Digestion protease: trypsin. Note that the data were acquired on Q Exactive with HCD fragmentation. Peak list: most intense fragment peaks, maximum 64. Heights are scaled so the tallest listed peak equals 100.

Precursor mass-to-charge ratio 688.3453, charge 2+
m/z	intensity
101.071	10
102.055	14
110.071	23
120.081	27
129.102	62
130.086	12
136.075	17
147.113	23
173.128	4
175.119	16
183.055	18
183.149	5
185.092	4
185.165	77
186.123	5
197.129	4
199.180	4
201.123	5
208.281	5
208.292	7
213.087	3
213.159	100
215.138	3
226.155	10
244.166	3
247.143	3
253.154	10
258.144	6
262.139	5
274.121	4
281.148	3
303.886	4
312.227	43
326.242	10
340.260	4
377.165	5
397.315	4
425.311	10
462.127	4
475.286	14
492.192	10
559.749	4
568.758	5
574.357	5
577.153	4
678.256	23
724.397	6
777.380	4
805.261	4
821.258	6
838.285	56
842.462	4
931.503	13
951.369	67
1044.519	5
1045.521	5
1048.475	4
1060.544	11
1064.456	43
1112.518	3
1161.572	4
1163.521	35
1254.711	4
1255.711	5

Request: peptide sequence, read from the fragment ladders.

The precursor appears at m/z 688.3453 with charge 2+; its neutral mass is 1374.676 Da.

y ladder (C-terminus first), start = water + proton (19.018):
y1 147.113: +128.095 = K
y2 262.139: +115.026 = D
y3 377.165: +115.026 = D
y4 492.192: +115.027 = D
y? 678.256: +186.064 = a gap, perhaps W, or A + D, or E + G
y? 838.285: +160.029 = C(+57.02)
y? 951.369: +113.084 = L/I
y? 1064.456: +113.087 = L/I
y? 1163.521: +99.065 = V
MH+ exceeds the last y ion by 212.16, corresponding to a gap, perhaps L/I + V

Take a proton (1.007) as the start and read the b series from the N-terminus:
b2 213.159: +212.152 = a gap, perhaps L/I + V
b3 312.227: +99.068 = V
b4 425.311: +113.084 = L/I

Partial sequence: [212.152 Da]VLLC(+57.02)[186.064 Da]DDDK. Leu and Ile weigh the same, so both are written L.

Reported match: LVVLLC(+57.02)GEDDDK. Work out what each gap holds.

- LV: calculated 212.152, observed 212.152
- GE: calculated 186.064, observed 186.064
Calculated mass 1374.670 Da; observed 1374.676 Da.

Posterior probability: 99%
Peak labels: imm(E) (102.055), y1-H2O (129.102), y1-NH3 (130.086), y1 (147.113), a2 (185.165), b2 (213.159), y2 (262.139), int. LC(+57.02) (274.121), b3 (312.227), int. VLL (326.242), y3 (377.165), a4 (397.315), b4 (425.311), int. C(+57.02)GED (462.127), y4 (492.192), y6 (678.256), y7-NH3 (821.258), y7 (838.285), y8 (951.369), y9 (1064.456), y10 (1163.521)